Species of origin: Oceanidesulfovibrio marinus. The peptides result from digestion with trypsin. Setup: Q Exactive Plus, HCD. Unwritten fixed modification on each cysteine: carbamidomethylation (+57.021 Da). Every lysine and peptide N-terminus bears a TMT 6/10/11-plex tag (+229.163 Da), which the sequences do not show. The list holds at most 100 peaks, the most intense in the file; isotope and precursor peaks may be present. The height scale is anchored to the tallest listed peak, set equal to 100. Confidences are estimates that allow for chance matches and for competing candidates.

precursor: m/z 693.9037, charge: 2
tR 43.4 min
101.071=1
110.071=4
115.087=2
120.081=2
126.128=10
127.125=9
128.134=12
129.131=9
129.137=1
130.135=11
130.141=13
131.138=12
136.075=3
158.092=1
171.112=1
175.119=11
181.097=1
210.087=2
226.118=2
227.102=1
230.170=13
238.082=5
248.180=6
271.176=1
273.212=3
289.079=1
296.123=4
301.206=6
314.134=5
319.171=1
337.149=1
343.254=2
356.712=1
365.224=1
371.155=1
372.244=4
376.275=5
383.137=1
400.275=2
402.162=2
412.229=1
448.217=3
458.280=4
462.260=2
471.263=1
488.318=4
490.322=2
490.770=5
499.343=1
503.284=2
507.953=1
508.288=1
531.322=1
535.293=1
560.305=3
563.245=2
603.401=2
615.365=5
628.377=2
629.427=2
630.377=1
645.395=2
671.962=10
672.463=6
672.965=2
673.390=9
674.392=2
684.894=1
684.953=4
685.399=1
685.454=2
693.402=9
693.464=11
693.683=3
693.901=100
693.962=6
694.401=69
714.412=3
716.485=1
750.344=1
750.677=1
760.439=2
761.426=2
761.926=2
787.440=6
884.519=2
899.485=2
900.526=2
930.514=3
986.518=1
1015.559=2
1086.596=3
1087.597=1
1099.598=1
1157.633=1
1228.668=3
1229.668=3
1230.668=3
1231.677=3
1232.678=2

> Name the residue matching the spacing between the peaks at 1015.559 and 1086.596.
Gap: 71.037 | Match: alanine (A) | Residue mass: 71.037

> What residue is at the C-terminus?
Arginine, i.e. R.

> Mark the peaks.
y1 +R at 175.119, y4 +SLI at 488.318, y6 +PE at 714.412, y8 +GI at 884.519, y9 +M at 1015.559, y9(2+) at 508.288, y10 +A at 1086.596, b1 +A at 301.206, b2 +A at 372.244, b3 +M at 503.284, b4 +G at 560.305, b5 +I at 673.390, b7 +PE at 899.485, b8 +S at 986.518, b9 +L at 1099.598, y1-17 at 158.092, y2-17 at 271.176, y10-17(2+) at 535.293, a1 at 273.212, a5 at 645.395, precursor-18(2+) at 684.894, precursor(2+) at 693.901, int PES-18 at 296.123, int PES at 314.134, cleaved tag at 230.170, reporter ion at 126.128, reporter ion at 127.125, reporter ion at 128.134, reporter ion at 129.131, reporter ion at 129.137, reporter ion at 130.135, reporter ion at 130.141, reporter ion at 131.138, b5 isotope at 674.392, precursor-18(2+) isotope at 685.399, precursor(2+) isotope at 694.401, y10 isotope at 1087.597

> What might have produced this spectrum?
AAMGIPESLIR, very high
Apparently also in the isolation window: ITGNPQTGALLGAQIVGSR (3+), giving y3 at 319.171, y5 at 531.322, b4 at 615.365, y8 at 787.440, y9 at 900.526